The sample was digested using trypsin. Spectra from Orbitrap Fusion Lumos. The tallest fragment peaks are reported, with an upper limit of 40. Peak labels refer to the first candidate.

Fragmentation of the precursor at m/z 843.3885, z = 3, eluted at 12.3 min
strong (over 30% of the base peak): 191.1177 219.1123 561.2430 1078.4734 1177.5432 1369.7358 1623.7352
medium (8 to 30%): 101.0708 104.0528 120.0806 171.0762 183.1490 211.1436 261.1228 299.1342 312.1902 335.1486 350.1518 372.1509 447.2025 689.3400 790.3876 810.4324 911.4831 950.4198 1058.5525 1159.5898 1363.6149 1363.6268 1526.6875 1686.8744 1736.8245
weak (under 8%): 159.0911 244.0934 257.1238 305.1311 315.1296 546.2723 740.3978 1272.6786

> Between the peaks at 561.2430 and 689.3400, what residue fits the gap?
The step is 128.0970; lysine (K) has residue mass 128.0950 and matches it.

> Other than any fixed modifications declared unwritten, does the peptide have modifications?
Yes, record carbamidomethylation on C14 and carbamidomethylation on C19.

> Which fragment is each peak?
335.1486  y2
561.2430  y4
689.3400  y5
790.3876  y6
950.4198  y7
1078.4734  y8
1177.5432  y9
1363.6268  y10
1526.6875  y11
1623.7352  y12
1736.8245  y13
219.1123  b2
350.1518  b3
191.1177  a2
183.1490  LP-CO internal
211.1436  LP internal
244.0934  DQ internal
257.1238  QQ internal
261.1228  PY internal
315.1296  ADQ internal
372.1509  DQQ internal
447.2025  PYW internal
546.2723  PYWV internal
101.0708  imm(Q)
104.0528  imm(M)
120.0806  imm(F)
159.0911  imm(W)

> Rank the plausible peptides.
AFMADQQLPYWVQC(+57.02)TKPEC(+57.02)R 99%
Probably mixed in: STQPLTFTTATFAATK, charge 2, m/z 843.44; its peaks: y8 810.4324, y9 911.4831, y10 1058.5525, y11 1159.5898, y12 1272.6786, y13 1369.7358